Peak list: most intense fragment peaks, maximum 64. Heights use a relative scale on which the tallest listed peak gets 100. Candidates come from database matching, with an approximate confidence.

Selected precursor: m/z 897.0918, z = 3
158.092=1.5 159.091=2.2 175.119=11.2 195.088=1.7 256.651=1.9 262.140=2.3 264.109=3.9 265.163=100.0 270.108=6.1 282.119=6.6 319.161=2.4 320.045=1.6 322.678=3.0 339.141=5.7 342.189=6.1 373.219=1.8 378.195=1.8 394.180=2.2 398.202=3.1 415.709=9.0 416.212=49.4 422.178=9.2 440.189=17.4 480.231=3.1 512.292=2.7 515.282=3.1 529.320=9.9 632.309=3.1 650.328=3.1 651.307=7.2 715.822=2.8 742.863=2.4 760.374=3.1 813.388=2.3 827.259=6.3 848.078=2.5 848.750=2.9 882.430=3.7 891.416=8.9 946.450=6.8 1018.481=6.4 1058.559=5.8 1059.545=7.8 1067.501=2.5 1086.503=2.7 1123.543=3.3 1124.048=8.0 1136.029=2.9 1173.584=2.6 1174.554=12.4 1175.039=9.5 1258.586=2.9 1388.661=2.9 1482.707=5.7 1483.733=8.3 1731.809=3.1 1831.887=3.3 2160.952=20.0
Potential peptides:
- NARPTYGWIAEEGGVEEGEDPTRR (0.90)
Mods: none
Precursor mass error: +0.3 ppm
Intensity explained: 52%
Bonds covered: 11 of 23
Assignments:
y1: 175.119
y4: 529.320
y4++: 265.163
y5++: 322.678
y7++: 415.709
y8++: 480.231
y12++: 651.307
y13++: 715.822
y21++: 1174.554
b3: 342.189
b7: 760.374
b8: 946.450
b9: 1059.545
b12: 1388.661
b20: 2160.952
y4-NH3: 512.292
y4-NH3++: 256.651
y6-H2O++: 378.195
y7-NH3: 813.388
a2: 158.092
precursor-NH3+++: 891.416
imm. W: 159.091

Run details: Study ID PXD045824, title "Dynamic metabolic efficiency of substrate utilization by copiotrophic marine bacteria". The study covers Alteromonas macleodii and Ruegeria pomeroyi DSS-3. The sample: strain: DSS-3; material: cells; medium: acetate. Protease used: trypsin. Analysis was carried out on Orbitrap Fusion.